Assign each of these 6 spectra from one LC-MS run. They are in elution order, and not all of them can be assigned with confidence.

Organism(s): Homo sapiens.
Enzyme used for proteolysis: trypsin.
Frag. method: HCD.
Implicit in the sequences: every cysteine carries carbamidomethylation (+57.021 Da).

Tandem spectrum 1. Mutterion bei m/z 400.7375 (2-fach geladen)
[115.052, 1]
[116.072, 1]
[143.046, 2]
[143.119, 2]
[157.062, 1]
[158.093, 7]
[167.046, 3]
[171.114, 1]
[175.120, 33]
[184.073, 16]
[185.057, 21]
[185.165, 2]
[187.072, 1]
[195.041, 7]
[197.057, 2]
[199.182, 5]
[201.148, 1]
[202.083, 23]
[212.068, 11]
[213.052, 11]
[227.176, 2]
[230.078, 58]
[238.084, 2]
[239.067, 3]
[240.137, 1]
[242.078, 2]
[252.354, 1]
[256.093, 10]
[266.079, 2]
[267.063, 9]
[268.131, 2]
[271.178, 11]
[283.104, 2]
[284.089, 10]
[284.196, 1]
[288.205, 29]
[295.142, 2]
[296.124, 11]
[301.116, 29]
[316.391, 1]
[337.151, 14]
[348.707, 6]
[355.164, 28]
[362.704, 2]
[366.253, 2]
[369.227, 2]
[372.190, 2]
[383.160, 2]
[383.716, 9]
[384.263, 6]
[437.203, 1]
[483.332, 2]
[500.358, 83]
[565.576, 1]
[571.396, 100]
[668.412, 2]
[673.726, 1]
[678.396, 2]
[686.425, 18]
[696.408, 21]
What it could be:
1. NN(deam)AVLLR: moderate, 80%
2. N(deam)NAVLLR: very weak, 15%
Protein: Enoyl-CoA delta isomerase 2 (ECI2, O75521)
Explained peaks, assuming the first: int(AV-CO) 143.119 | y1-NH3 158.093 | int(AV) 171.114 | y1 175.120 | int(N(deam)A) 187.072 | int(LL-CO) 199.182 | a2 202.083 | b2-H2O 212.068 | b2-NH3 213.052 | int(LL) 227.176 | b2 230.078 | y2-NH3 271.178 | b3-H2O 283.104 | b3-NH3 284.089 | int(AVL) 284.196 | y2 288.205 | b3 301.116 | b4-NH3 383.160 | y3-NH3 384.263 | y4-NH3 483.332 | y4 500.358 | y5 571.396 | y6 686.425

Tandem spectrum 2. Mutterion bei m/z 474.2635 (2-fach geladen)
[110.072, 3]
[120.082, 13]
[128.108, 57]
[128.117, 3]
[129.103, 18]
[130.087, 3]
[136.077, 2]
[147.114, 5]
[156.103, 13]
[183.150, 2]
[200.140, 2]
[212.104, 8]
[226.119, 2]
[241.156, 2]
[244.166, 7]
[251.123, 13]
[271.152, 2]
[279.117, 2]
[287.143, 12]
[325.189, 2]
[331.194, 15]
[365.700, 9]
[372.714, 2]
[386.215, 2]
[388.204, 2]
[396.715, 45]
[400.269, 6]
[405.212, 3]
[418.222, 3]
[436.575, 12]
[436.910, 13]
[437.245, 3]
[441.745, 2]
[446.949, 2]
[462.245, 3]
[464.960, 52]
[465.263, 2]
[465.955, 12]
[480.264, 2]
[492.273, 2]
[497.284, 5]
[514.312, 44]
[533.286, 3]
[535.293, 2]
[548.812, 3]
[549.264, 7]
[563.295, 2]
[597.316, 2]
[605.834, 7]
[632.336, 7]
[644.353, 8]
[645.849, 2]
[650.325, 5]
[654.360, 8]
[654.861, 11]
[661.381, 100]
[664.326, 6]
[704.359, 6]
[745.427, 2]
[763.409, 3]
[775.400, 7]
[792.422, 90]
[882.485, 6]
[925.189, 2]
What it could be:
1. (ac)-IMFNRPK: very strong, 99%
Chemical formula: C43H70N12O10S
Precursor mass error: +6.9 ppm
Bonds covered: 6 of 6
Protein: Enoyl-CoA delta isomerase 2 (ECI2, O75521)
Explained peaks: F immonium 120.082 | a1 128.108 | y1-H2O 129.103 | y1-NH3 130.087 | y1 147.114 | b1 156.103 | y2 244.166 | int(MF-CO) 251.123 | int(NR) 271.152 | int(MF) 279.117 | b2 287.143 | y5++ 331.194 | y6-NH3++ 388.204 | y6++ 396.715 | y3 400.269 | int(FNR) 418.222 | y4-NH3 497.284 | y4 514.312 | int(MFNR) 549.264 | y5-NH3 644.353 | y5 661.381 | b5 704.359 | y6-NH3 775.400 | y6 792.422

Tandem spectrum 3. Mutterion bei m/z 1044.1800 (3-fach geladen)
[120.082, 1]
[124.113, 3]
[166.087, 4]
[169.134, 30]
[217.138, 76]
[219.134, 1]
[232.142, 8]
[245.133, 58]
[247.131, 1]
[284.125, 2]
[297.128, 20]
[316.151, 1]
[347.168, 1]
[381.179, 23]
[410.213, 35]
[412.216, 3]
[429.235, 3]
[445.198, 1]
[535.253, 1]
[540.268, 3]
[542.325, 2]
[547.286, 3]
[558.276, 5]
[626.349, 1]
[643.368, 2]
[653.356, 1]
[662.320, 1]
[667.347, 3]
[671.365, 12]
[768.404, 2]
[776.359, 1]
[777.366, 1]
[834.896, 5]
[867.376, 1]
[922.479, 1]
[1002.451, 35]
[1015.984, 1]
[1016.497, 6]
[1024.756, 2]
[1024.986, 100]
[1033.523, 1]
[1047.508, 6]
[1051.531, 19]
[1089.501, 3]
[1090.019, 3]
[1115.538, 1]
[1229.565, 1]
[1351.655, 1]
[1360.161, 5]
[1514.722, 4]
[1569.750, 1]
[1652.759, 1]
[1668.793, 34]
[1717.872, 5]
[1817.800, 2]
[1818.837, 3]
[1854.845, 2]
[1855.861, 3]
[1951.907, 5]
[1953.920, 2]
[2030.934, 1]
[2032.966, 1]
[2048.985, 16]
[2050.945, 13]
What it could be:
1. (ac)-VNRLLDSLEPPGEPGPSTNIPENDTVDGR: strong, 90%
Chemical formula: C132H212N38O50
Precursor mass error: -1.0 ppm
Bonds covered: 15 of 28
Protein: Protein TFG (TFG, Q92734)
Explained peaks: y2 232.142 | int(PGE) 284.125 | int(LDS) 316.151 | y3 347.168 | int(EPPG) 381.179 | b7-NH3++ 412.216 | int(LLDS) 429.235 | int(PPGEPG) 535.253 | y5 547.286 | y10++ 558.276 | y6 662.320 | y7 776.359 | y15-H2O++ 777.366 | y16++ 834.896 | y9 1002.451 | y20-H2O++ 1015.984 | y20++ 1024.986 | y21++ 1089.501 | y10 1115.538 | y11 1229.565 | y26-NH3++ 1351.655 | y26++ 1360.161 | y14 1514.722 | y16 1668.793 | y18 1854.845 | y18 isotope 1855.861 | y19 1951.907 | y20-H2O 2030.934 | y20 2048.985

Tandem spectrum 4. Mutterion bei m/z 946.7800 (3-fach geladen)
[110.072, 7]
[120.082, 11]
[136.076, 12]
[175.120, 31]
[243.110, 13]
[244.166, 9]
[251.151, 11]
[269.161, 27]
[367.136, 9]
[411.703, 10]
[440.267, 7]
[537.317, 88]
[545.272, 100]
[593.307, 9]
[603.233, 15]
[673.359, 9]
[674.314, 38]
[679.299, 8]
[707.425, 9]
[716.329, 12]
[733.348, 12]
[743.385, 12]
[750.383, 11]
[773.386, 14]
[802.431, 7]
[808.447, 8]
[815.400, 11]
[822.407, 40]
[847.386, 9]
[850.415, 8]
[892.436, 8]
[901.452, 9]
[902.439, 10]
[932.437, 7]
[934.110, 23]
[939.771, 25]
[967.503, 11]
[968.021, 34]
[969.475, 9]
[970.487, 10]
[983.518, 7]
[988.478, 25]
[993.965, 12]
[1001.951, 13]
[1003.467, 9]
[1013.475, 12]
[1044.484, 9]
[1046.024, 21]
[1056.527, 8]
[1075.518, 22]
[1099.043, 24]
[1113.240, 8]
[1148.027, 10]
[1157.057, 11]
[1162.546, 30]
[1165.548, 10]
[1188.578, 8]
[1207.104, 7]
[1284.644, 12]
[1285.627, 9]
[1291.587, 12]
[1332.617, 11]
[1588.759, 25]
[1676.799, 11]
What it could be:
1. (carb)-QN(deam)YVDLVSSLSPSLESSSQVEPGTDR: weak, 45%
2. (carb)-Q(deam)NYVDLVSSLSPSLESSSQVEPGTDR: very weak, 25%
3. (carb)-QNYVDLVSSLSPSLESSSQVEPGTDR picked at isotope +1: very weak, 15%
Protein: Enoyl-CoA delta isomerase 2 (ECI2, O75521)
Explained peaks, assuming the first: Y immonium 136.076 | y1 175.120 | y5 545.272 | y6 674.314 | y7 773.386 | y8 901.452 | y9 988.478 | y10 1075.518 | y11 1162.546 | y12 1291.587 | y15 1588.759 | b15 1676.799

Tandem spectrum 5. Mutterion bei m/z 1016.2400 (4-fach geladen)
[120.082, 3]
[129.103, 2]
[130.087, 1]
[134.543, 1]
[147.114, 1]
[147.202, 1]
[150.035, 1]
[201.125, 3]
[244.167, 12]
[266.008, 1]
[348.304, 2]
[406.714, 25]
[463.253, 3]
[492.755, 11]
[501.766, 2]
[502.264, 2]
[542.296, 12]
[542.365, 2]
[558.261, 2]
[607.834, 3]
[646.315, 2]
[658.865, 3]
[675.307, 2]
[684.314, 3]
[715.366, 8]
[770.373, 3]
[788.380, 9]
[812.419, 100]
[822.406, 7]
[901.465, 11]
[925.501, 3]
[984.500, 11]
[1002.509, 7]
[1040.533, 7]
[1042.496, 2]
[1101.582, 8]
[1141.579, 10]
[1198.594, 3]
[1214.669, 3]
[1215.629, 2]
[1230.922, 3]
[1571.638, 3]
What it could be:
1. AASKDDSIITVLTGNGDYYSSGNDLTNFTDIPPGGVEEK picked at isotope +1: weak, 40%
2. AASKDDSIITVLTGN(deam)GDYYSSGNDLTNFTDIPPGGVEEK: very weak, 35%
3. AASKDDSIITVLTGNGDYYSSGN(deam)DLTNFTDIPPGGVEEK: very weak, 5%
4. AASKDDSIITVLTGNGDYYSSGNDLTN(deam)FTDIPPGGVEEK: very weak, 5%
Protein: Enoyl-CoA delta isomerase 2 (ECI2, O75521)
Explained peaks, assuming the first: F immonium 120.082 | y1-H2O 129.103 | y1-NH3 130.087 | y1 147.114 | int(SI) 201.125 | y8++ 406.714 | y9++ 463.253 | b10-H2O++ 492.755 | b10++ 501.766 | b10++ isotope 502.264 | b11-H2O++ 542.296 | b12++ 607.834 | b7 675.307 | y7 715.366 | b8-H2O 770.373 | b8 788.380 | y8 812.419 | b9 901.465 | y9 925.501 | b10-H2O 984.500 | b10 1002.509 | y10 1040.533 | b11 1101.582 | y11 1141.579 | b12 1214.669

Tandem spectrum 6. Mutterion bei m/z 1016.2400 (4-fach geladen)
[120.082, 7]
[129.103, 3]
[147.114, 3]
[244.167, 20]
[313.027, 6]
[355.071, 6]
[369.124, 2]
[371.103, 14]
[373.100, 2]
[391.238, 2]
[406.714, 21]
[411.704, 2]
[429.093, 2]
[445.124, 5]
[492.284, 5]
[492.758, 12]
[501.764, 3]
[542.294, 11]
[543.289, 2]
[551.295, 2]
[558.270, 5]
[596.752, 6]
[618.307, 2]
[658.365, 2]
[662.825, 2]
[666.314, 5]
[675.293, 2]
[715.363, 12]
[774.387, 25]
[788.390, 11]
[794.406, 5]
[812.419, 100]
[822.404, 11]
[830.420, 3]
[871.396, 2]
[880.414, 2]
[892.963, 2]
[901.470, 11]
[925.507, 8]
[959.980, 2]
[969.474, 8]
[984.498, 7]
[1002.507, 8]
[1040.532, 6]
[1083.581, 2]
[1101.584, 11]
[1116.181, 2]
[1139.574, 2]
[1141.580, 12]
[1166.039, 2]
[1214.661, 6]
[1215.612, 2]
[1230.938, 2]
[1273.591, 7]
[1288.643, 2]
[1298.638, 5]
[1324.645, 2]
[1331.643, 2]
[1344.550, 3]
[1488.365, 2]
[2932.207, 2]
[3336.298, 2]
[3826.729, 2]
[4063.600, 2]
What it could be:
1. AASKDDSIITVLTGN(deam)GDYYSSGNDLTNFTDIPPGGVEEK: moderate, 80%
2. AASKDDSIITVLTGNGDYYSSGNDLTNFTDIPPGGVEEK picked at isotope +1: very weak, 5%
Protein: Enoyl-CoA delta isomerase 2 (ECI2, O75521)
Explained peaks, assuming the first: F immonium 120.082 | y1-H2O 129.103 | y1 147.114 | y8++ 406.714 | b10-H2O++ 492.758 | b10++ 501.764 | b11-H2O++ 542.294 | y5-H2O 543.289 | b11++ 551.295 | y6 618.307 | b13++ 658.365 | b7 675.293 | y7 715.363 | b8 788.390 | y8-H2O 794.406 | y8 812.419 | b17++ 830.420 | b9 901.470 | y9 925.507 | b10-H2O 984.498 | b10 1002.507 | y10 1040.532 | b11-H2O 1083.581 | b11 1101.584 | y11 1141.580 | b23++ 1166.039 | b12 1214.661 | y12 1288.643